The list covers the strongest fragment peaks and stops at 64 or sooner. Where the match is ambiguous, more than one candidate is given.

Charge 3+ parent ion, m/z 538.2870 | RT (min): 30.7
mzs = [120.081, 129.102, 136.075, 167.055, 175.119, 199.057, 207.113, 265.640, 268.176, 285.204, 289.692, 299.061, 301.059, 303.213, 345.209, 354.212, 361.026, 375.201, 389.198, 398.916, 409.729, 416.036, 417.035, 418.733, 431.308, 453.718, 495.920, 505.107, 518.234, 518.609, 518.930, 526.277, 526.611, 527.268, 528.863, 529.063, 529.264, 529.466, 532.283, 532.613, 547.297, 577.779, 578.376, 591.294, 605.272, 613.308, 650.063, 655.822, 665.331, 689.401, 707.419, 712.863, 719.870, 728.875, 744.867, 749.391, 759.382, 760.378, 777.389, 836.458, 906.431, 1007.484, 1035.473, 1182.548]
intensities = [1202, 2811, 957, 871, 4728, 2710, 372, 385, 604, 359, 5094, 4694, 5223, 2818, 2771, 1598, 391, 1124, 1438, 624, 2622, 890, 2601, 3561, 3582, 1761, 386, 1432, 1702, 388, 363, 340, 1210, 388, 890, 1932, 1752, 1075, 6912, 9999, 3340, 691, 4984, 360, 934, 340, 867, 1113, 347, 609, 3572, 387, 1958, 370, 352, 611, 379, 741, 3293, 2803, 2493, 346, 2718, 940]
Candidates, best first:
- KRFDTEEEFKKR - firm
Mods: none; Chemical formula: C71H113N21O22; Theoretical neutral mass: 1611.8369 Da; Matched intensity: 68%; Bond coverage: 9 of 11; Precursor neutral mass: 1611.839 Da; Stretches of unproven order: K1-R2, T5-E6
Fragment matches: 175.119 (y1), 303.213 (y2), 431.308 (y3), 578.376 (y4), 289.692 (y4^2+), 707.419 (y5), 354.212 (y5^2+), 836.458 (y6), 418.733 (y6^2+), 591.294 (y9^2+), 285.204 (b2), 547.297 (b4), 777.389 (b6), 389.198 (b6^2+), 906.431 (b7), 453.718 (b7^2+), 1035.473 (b8), 518.234 (b8^2+), 1182.548 (b9), 655.822 (b10^2+), 719.870 (b11^2+), 689.401 (y5-H2O), 345.209 (y5-H2O^2+), 409.729 (y6-H2O^2+), 268.176 (b2-NH3), 265.640 (b4-NH3^2+), 759.382 (b6-H2O), 749.391 (a6), 1007.484 (a8), 532.283 (p-H2O^3+), 532.613 (p-NH3^3+), 120.081 (immonium F)

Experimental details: Taxonomy: Homo sapiens. Digestion was done with trypsin. Fragmented using HCD.